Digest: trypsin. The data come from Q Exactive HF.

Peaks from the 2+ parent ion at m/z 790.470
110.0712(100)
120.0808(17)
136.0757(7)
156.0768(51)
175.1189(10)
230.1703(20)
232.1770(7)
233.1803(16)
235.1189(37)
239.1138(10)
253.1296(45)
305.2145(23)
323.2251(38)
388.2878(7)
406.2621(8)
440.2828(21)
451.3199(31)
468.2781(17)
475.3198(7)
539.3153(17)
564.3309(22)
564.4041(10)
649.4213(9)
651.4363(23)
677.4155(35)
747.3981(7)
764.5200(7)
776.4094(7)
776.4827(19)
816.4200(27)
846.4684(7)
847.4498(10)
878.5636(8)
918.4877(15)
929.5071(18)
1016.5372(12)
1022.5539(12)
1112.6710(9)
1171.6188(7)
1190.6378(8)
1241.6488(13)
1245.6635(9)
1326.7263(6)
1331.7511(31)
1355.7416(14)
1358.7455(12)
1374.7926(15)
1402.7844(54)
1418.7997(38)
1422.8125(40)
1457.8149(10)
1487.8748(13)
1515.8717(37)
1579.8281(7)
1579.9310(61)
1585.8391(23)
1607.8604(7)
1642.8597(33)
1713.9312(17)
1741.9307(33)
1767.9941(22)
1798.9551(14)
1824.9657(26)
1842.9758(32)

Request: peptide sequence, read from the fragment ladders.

With m/z 790.470 and charge 2+, the precursor has a neutral mass of 1578.925 Da.

y ladder (C-terminus first), start = water + proton (19.018):
y1 451.3199: +432.3021 = K(+304.21)
y2 564.4041: +113.0842 = L/I
y3 651.4363: +87.0322 = S
y4 764.5200: +113.0837 = L/I
y5 878.5636: +114.0436 = N
y7 1112.6710: +234.1074 = tentatively A + Y, or F + S, or H + P, order unknown
From the last y ion up to MH+: 467.26 = Y with the terminal +304.21

b-ion ladder, read starting at the N-terminus, from a single proton (1.007):
b1 468.2781: +467.2708 = Y with the terminal +304.21
b2 539.3153: +71.0372 = A
b4 816.4200: +277.1047 = tentatively N + Y, order unknown
b5 929.5071: +113.0871 = L/I
b6 1016.5372: +87.0301 = S
Step from the final b ion to the whole peptide (MH+ - H2O): 545.38 = tentatively K(+304.21) + L/I, order unknown

b 539.3153 plus y 878.5636 differs from the neutral mass plus two protons by 163.06 = Y

Sequence matched: (tmtpro)-YAYNISLK(tmtpro) (theoretical mass 1578.927 Da). The masses do not tell L from I, so that choice is not read from the ladders.

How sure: very strong, 99%
Peak labels: {"y1": 451.3199, "y2": 564.4041, "y3": 651.4363, "y4": 764.5200, "y5": 878.5636, "y7": 1112.6710, "b1": 468.2781, "b2": 539.3153, "b4": 816.4200, "b5": 929.5071, "b6": 1016.5372, "a1": 440.2828, "prec": 1579.9310, "imm(Y)": 136.0757, "intact tag": 305.2145}